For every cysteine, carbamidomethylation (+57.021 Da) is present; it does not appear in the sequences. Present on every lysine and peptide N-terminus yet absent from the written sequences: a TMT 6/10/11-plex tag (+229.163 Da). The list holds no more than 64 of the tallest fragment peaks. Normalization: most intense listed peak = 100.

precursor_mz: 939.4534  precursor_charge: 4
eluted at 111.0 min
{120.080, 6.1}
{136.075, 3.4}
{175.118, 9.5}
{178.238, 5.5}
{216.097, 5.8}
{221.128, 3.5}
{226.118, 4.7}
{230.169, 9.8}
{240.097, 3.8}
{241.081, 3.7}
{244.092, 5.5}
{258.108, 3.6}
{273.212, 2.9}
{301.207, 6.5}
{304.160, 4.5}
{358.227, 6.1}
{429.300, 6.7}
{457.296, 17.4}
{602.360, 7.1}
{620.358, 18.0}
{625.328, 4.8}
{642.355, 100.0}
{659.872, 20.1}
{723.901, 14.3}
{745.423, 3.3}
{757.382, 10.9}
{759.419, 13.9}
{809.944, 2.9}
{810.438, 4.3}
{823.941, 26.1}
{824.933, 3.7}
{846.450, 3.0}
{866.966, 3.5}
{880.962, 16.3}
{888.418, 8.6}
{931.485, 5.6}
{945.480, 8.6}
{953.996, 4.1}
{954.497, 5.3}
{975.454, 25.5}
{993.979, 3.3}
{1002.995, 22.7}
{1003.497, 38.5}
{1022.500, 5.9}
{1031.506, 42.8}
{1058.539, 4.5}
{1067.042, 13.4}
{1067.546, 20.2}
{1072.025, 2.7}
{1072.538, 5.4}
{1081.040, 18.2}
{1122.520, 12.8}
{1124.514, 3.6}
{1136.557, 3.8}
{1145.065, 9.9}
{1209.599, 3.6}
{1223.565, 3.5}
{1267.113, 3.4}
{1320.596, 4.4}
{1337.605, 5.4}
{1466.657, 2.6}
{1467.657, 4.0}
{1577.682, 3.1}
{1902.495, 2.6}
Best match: AGVYPEKDQAENEDGVQENTFSMDPQLER
Est. probability: 99%
Next best: none in contention
Elemental formula: C154[13C]8H250N40[15N]2O58S; Calculated monoisotopic mass: 3753.7834 Da; Intensity explained: 84%; Cleavages seen: 25 of 28; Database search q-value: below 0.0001; Source protein: dynamin GTPase (DNM2, A0ABI8AL26); Position in protein: 629-657; Organism: Felis catus; Precursor neutral mass: 3753.784 Da
Annotation: immonium F = 120.08, immonium Y = 136.08, y1 = 175.12, internal-NT = 216.10, internal-PQ = 226.12, cleaved tag = 230.17, internal-QE-H2O = 240.10, internal-DQ = 244.09, internal-QE = 258.11, a1 = 273.21, b1 = 301.21, y2 = 304.16, b2 = 358.23, a3 = 429.30, b3 = 457.30, b7 2+ = 602.36, b4 = 620.36, y5-NH3 = 625.33, y5 = 642.36, b8 2+ = 659.87, b9 2+ = 723.90, y6 = 757.38, b10 2+ = 759.42, b11 2+ = 823.94, b6 = 846.45, b12 2+ = 880.96, y7 = 888.42, b13 2+ = 945.48, y8 = 975.45, b14 2+ = 1003.00, b14 2+ 13C = 1003.50, b15-H2O 2+ = 1022.50, b15 2+ = 1031.51, b16 2+ = 1081.04, y9 = 1122.52, b17-NH3 2+ = 1136.56, b17 2+ = 1145.07, b18 2+ = 1209.60, y10 = 1223.57, y11-NH3 = 1320.60, y11 = 1337.61, y12 = 1466.66, y12 13C = 1467.66, y13-NH3 = 1577.68

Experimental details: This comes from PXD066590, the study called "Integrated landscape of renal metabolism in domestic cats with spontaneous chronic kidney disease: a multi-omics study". Sample source (organism): Felis catus. The sample: material: kidney cortex. The protein sample was treated with trypsin for digestion. The instrument used was Orbitrap Fusion Lumos.